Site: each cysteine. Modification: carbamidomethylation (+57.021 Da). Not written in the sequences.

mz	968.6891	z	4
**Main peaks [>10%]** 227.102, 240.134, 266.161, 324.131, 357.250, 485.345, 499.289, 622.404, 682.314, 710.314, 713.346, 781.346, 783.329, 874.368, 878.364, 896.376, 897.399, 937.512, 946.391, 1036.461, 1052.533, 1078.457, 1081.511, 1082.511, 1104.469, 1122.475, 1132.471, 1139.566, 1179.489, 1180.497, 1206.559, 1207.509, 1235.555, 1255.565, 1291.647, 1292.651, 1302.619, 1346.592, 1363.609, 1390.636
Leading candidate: EKEDAHADPEIQPMKEDDGTFGEYSDAEDHKPLK, very likely, 90%
Mods: none | Calculated monoisotopic mass: 3870.7167 Da | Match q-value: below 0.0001 | Protein: Neuronal cell adhesion molecule (Nrcam, Q810U4) | Organism: Mus musculus | Residues whose order the peaks leave open: E1-H6, P9-E10, M14-E23, A27-D29, P32-K34
Matched peaks: y3 at 357.250, b8 at 896.376, b8-H2O at 878.364, y10 at 1139.566, b12 at 1363.609, internal PE at 227.102, y5 at 622.404, b10 at 1122.475, b11 at 1235.555, internal HK at 266.161, y9 at 1052.533, b2-H2O at 240.134, b7 at 781.346, b10-H2O at 1104.469, y21++ at 1206.559, y8 at 937.512, y11 at 1302.619, y4 at 485.345, b12++ at 682.314, b6 at 710.314, b12-NH3 at 1346.592, internal DAH at 324.131

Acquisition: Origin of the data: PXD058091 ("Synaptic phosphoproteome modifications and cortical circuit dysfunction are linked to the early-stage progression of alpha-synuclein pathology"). In terms of species, the sample is from Mus musculus. The sample: strain: C57; material: sensorimotor cortex homogenate; treatment: alpha-synuclein preformed fibrils; time: 3 months post-injection; extract: phosphopeptide enrichment (PolyMAC). Digested with trypsin. MS/MS on Orbitrap Fusion Lumos, fragmentation by HCD.